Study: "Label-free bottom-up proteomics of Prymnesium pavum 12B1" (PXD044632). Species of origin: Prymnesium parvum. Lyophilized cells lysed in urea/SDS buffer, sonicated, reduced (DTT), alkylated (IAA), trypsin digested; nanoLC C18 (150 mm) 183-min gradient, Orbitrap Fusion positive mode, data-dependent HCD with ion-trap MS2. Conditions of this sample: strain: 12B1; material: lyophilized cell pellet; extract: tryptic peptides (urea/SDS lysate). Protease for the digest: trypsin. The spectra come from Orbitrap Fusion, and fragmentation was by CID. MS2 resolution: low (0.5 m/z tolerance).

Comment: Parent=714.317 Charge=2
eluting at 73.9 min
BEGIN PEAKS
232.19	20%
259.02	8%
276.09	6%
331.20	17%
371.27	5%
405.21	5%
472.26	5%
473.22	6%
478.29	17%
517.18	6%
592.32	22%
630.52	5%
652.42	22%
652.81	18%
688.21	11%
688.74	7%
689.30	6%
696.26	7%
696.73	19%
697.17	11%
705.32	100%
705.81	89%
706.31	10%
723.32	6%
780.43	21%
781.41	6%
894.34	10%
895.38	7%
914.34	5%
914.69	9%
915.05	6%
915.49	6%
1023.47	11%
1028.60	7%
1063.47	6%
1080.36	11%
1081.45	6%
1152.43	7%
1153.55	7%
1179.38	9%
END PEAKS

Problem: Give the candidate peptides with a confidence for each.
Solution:
  QFEENGMNFVGR	high

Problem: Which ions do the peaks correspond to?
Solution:
* 232.19 = y2
* 331.20 = y3
* 478.29 = y4
* 592.32 = y5
* 723.32 = y6
* 780.43 = y7
* 894.34 = y8
* 1023.47 = y9
* 1152.43 = y10
* 276.09 = b2
* 405.21 = b3
* 259.02 = b2-NH3
* 517.18 = b4-NH3
* 688.21 = b6-NH3
* 1080.36 = b9-NH3
* 1179.38 = b10-NH3
* 705.81 = precursor-H2O++
* 781.41 = y7 isotope
* 895.38 = y8 isotope
* 1081.45 = b9-NH3 isotope

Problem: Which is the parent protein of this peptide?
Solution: CTP synthase (AB1Y20_015170, A0AB34JXR5), residues 621 to 632.

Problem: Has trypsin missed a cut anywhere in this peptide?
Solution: Missed sites: 0.

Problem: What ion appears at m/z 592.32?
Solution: m/z 592.32 is assigned as y5, that is, the last 5 residues (NFVGR), charge 1+.

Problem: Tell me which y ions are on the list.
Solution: y2, y3, y4, y5, y6, y7, y8, y9 and y10.